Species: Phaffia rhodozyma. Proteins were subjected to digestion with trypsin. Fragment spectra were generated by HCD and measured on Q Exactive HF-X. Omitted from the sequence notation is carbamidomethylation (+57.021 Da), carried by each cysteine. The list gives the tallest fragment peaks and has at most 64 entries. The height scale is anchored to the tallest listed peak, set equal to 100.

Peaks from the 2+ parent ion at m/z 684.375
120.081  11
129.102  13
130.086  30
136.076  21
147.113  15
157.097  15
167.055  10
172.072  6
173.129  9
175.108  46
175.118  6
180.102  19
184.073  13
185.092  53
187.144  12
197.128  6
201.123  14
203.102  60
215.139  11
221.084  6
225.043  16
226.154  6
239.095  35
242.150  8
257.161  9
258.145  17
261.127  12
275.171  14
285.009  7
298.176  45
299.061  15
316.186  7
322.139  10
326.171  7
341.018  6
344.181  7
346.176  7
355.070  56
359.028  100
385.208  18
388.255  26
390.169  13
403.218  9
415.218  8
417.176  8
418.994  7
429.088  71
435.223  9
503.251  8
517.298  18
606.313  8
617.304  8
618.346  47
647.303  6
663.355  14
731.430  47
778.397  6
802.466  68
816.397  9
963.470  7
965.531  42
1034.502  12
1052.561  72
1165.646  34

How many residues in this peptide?
12 residues.

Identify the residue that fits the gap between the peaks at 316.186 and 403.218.
Gap 87.032: serine (S), residue mass 87.032.

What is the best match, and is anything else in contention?
TTLSYAITELQK (prob. 99%)

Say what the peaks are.
129.10: y1-H2O+
130.09: y1-NH3+
136.08: Imm-Y
147.11: y1+
173.13: int LS-CO
175.11: a2+
185.09: b2-H2O+
187.14: int TL-CO
197.13: int TL-H2O
201.12: int LS
203.10: b2+
215.14: int TL
242.15: int LQ
257.16: y2-H2O+
258.15: y2-NH3+
275.17: y2+
298.18: b3-H2O+
316.19: b3+
322.14: int SYA
326.17: int ITE-H2O
344.18: int ITE
385.21: b4-H2O+
388.26: y3+
403.22: b4+
415.22: int AITE
435.22: int LSYA
517.30: y4+
618.35: y5+
731.43: y6+
802.47: y7+
965.53: y8+
1052.56: y9+
1165.65: y10+